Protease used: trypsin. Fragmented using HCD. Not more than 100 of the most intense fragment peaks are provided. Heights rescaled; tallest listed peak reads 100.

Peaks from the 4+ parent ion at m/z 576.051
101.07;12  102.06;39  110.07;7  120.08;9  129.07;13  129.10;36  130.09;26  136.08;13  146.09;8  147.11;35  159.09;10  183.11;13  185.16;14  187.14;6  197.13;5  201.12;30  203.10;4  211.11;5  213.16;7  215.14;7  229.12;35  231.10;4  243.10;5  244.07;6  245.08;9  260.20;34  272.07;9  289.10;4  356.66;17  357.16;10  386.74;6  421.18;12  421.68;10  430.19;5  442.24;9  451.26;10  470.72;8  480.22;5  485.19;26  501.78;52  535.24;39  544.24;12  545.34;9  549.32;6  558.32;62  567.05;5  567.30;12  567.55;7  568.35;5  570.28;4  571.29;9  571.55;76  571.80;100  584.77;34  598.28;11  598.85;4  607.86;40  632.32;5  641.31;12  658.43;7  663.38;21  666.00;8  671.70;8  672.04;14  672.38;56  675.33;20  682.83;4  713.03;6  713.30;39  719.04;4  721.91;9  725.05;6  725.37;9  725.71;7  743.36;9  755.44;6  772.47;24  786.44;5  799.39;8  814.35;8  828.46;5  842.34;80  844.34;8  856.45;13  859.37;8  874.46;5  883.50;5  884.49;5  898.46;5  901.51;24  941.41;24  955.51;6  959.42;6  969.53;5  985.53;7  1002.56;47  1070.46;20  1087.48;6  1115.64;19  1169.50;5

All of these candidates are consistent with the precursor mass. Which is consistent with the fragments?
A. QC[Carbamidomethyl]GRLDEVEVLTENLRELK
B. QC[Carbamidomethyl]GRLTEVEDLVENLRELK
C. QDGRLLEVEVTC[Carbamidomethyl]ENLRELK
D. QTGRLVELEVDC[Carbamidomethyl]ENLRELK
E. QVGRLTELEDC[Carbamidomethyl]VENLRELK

(A)
The b and y ions that match come to 23 for A, 12 for B, 10 for C, 10 for D and 11 for E.

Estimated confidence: almost certain
Fragment matches:
101.07 a1
102.06 Imm-E
129.10 y1-H2O
130.09 y1-NH3
147.11 y1
185.16 internal VL-CO
187.14 internal LT-CO
197.13 internal LT-H2O
201.12 internal LD-CO
203.10 internal TE-CO
213.16 internal VL
215.14 internal LT
229.12 internal LD
231.10 internal TE
243.10 b4-NH3++
245.08 internal DE
260.20 y2
272.07 b2-NH3
289.10 b2
356.66 b6-H2O++
386.74 y6++
421.18 b7-H2O++
421.68 b7-NH3++
430.19 b7++
442.24 internal GRLD
451.26 y7++
470.72 b8-H2O++
485.19 b4-NH3
501.78 y8++
535.24 b9-H2O++
544.24 b9++
545.34 y4
549.32 y9-H2O++
558.32 y9++
571.55 precursor-H2O++++
571.80 precursor-NH3++++
584.77 b10-H2O++
598.28 b5-NH3
598.85 y10-H2O++
607.86 y10++
641.31 b11-H2O++
658.43 y5
663.38 y11-H2O++
671.70 y17+++
672.04 y17+++ iso1
672.38 y11++
713.30 b6-NH3
721.91 y12++
725.05 y18+++
755.44 y6-NH3
772.47 y6
786.44 y13++
842.34 b7-NH3
859.37 b7
883.50 y7-H2O
884.49 y7-NH3
901.51 y7
941.41 b8-NH3
969.53 y16-H2O++
985.53 y8-NH3
1002.56 y8
1070.46 b9-NH3
1087.48 b9
1115.64 y9